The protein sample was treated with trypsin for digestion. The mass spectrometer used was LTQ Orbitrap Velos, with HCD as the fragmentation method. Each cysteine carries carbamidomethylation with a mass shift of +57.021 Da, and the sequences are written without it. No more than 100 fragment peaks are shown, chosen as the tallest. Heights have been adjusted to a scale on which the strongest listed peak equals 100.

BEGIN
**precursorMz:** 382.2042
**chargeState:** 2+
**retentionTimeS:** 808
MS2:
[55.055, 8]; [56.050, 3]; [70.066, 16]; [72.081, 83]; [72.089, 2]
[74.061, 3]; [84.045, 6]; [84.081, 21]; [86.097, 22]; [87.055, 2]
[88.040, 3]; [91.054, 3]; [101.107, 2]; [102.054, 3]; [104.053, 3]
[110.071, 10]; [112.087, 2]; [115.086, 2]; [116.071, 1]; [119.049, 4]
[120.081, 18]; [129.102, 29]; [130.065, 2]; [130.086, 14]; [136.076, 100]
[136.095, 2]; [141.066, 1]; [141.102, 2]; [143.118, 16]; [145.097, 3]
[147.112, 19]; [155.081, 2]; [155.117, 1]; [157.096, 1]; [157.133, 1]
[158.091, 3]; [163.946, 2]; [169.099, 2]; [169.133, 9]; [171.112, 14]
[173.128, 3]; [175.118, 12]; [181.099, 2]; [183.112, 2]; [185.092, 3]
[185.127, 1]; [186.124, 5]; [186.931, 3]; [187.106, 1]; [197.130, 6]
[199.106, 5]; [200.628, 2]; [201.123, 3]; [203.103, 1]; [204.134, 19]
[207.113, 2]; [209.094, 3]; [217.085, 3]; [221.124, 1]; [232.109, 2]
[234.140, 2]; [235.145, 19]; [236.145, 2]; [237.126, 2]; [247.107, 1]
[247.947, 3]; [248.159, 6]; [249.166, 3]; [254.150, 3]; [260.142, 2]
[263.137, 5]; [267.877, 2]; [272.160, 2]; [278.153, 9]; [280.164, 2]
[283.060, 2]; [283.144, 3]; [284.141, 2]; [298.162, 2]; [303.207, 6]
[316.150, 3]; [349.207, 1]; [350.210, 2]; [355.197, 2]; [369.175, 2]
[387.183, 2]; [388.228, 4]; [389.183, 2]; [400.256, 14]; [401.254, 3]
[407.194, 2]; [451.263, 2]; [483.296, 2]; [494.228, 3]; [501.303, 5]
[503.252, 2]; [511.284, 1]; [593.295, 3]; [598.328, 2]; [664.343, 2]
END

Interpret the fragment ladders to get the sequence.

With a charge of 2+, the precursor at m/z 382.2042 amounts to 762.394 Da as a neutral molecule.

y series | from C-terminus | start H2O + H+ (19.018):
y1 147.112: +128.094 = K
y2 278.153: +131.041 = M
y3 407.194: +129.041 = E
y4 494.228: +87.034 = S
y5 593.295: +99.067 = V
Remaining mass between the last y ion and MH+: 170.11 = maybe A + V, or G + L/I; order not shown

Partial sequence: {170.11}VSEMK.

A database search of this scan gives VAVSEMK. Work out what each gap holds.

VA accounts for the 170.11 gap (calc. 170.106).
Total: 762.395 Da calculated, 762.394 Da from the precursor.

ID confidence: 0.99
Annotated peaks:
imm V 72.081
imm E-18 84.045
imm K-17 84.081
imm K 101.107
imm E 102.054
imm M 104.053
y1-18 129.102
y1-17 130.086
a2 143.118
y1 147.112
b2 171.112
y2-18 260.142
y2 278.153
int. VSE 316.150
y3-18 389.183
y3 407.194
y4 494.228
y5 593.295